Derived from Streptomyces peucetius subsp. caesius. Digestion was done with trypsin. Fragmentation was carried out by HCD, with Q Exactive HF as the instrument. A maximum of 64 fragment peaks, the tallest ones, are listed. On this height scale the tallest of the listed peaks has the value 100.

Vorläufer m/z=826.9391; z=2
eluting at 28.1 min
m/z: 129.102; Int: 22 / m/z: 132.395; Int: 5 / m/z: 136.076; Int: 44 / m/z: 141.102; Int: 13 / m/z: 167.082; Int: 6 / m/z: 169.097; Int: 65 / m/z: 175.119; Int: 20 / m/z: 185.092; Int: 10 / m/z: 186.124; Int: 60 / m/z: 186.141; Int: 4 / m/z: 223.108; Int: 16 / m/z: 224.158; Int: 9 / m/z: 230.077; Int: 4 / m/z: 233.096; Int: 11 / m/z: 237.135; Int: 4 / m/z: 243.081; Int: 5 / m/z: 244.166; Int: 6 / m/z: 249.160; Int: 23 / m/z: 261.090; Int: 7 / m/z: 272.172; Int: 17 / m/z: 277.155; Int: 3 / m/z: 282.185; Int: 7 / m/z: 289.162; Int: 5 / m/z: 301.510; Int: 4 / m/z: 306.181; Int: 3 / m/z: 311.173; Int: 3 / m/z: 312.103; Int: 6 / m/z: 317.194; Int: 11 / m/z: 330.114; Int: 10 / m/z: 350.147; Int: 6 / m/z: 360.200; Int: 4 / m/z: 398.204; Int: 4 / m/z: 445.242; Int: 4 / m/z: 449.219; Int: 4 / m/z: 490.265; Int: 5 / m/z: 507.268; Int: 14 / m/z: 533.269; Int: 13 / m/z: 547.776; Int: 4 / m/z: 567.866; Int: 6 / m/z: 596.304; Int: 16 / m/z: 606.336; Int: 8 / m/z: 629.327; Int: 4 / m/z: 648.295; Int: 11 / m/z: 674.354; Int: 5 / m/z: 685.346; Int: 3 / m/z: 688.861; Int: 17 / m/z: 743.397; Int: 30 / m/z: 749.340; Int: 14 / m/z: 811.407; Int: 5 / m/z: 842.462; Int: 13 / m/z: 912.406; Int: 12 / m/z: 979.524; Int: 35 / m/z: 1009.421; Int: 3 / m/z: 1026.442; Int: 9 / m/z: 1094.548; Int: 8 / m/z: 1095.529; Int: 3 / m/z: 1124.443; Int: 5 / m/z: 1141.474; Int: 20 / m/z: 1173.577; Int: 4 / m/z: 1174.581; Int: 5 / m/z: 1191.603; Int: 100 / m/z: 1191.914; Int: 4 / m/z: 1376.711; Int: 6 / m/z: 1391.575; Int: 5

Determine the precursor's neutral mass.
The neutral mass is 1651.864 Da, from (m/z − 1.00728) × 2.

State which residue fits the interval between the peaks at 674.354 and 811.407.
Here the gap is 137.053, a match for histidine (H) with its residue mass of 137.059.

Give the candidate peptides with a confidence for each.
YIK[Carbamidomethyl]PDHVHVFAGGR (0.90)

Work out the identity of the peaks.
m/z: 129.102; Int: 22 ? / m/z: 132.395; Int: 5 ? / m/z: 136.076; Int: 44 Imm-Y / m/z: 141.102; Int: 13 ? / m/z: 167.082; Int: 6 ? / m/z: 169.097; Int: 65 ? / m/z: 175.119; Int: 20 y1 / m/z: 185.092; Int: 10 ? / m/z: 186.124; Int: 60 ? / m/z: 186.141; Int: 4 ? / m/z: 223.108; Int: 16 ? / m/z: 224.158; Int: 9 ? / m/z: 230.077; Int: 4 ? / m/z: 233.096; Int: 11 ? / m/z: 237.135; Int: 4 int HV / m/z: 243.081; Int: 5 ? / m/z: 244.166; Int: 6 ? / m/z: 249.160; Int: 23 a2 / m/z: 261.090; Int: 7 ? / m/z: 272.172; Int: 17 ? / m/z: 277.155; Int: 3 b2 / m/z: 282.185; Int: 7 ? / m/z: 289.162; Int: 5 y3 / m/z: 301.510; Int: 4 ? / m/z: 306.181; Int: 3 ? / m/z: 311.173; Int: 3 ? / m/z: 312.103; Int: 6 ? / m/z: 317.194; Int: 11 ? / m/z: 330.114; Int: 10 ? / m/z: 350.147; Int: 6 int PDH / m/z: 360.200; Int: 4 y4 / m/z: 398.204; Int: 4 int K[Carbamidomethyl]PD / m/z: 445.242; Int: 4 b3-NH3 / m/z: 449.219; Int: 4 ? / m/z: 490.265; Int: 5 y9^2+ / m/z: 507.268; Int: 14 y5 / m/z: 533.269; Int: 13 ? / m/z: 547.776; Int: 4 y10^2+ / m/z: 567.866; Int: 6 ? / m/z: 596.304; Int: 16 y11^2+ / m/z: 606.336; Int: 8 y6 / m/z: 629.327; Int: 4 ? / m/z: 648.295; Int: 11 ? / m/z: 674.354; Int: 5 b5 / m/z: 685.346; Int: 3 int PDHVHV / m/z: 688.861; Int: 17 y12^2+ / m/z: 743.397; Int: 30 y7 / m/z: 749.340; Int: 14 ? / m/z: 811.407; Int: 5 b6 / m/z: 842.462; Int: 13 y8 / m/z: 912.406; Int: 12 ? / m/z: 979.524; Int: 35 y9 / m/z: 1009.421; Int: 3 ? / m/z: 1026.442; Int: 9 ? / m/z: 1094.548; Int: 8 y10 / m/z: 1095.529; Int: 3 ? / m/z: 1124.443; Int: 5 ? / m/z: 1141.474; Int: 20 ? / m/z: 1173.577; Int: 4 ? / m/z: 1174.581; Int: 5 y11-NH3 / m/z: 1191.603; Int: 100 y11 / m/z: 1191.914; Int: 4 ? / m/z: 1376.711; Int: 6 y12 / m/z: 1391.575; Int: 5 ?

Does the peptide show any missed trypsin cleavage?
The peptide contains none.